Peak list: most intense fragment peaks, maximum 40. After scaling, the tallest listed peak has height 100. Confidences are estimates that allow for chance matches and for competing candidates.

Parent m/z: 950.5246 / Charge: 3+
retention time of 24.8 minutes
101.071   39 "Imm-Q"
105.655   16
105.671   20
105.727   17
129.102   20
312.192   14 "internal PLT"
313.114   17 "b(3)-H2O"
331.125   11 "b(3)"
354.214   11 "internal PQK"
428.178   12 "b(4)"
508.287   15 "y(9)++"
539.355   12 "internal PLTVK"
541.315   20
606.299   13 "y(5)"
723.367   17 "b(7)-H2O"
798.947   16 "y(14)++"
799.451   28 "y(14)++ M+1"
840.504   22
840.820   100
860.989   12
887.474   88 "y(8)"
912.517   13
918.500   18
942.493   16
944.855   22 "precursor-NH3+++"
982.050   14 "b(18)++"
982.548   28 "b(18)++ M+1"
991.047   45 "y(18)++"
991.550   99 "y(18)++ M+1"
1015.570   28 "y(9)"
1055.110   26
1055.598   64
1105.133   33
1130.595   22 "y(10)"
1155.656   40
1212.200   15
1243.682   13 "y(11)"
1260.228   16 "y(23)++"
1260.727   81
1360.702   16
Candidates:
* DSQPLTVKPSSLPQKLDKPALGPNYR	probable, 90%
Modifications: none
Chemical formula: C127H209N35O39
Explained intensity: 51%
Bonds covered: 9 of 25
Precursor neutral mass: 2848.552 Da
Order not fixed by the main ion series: D1-Q3, L5-K8, P9-L12, P13-K15, P19-L21, G22-R26

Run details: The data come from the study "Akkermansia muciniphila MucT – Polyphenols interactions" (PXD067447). Organism of origin: Akkermansia muciniphila ATCC BAA-835. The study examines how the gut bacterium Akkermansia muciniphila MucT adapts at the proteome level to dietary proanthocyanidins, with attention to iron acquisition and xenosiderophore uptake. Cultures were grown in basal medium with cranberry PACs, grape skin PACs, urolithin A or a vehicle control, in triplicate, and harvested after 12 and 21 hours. The sample: strain: MucT (ATCC BAA-835); material: cells; medium: basal medium; treatment: vehicle control; time: 12 h. The proteins underwent trypsin digestion. Instrument used: Orbitrap Exploris 480. Fragmentation used: HCD.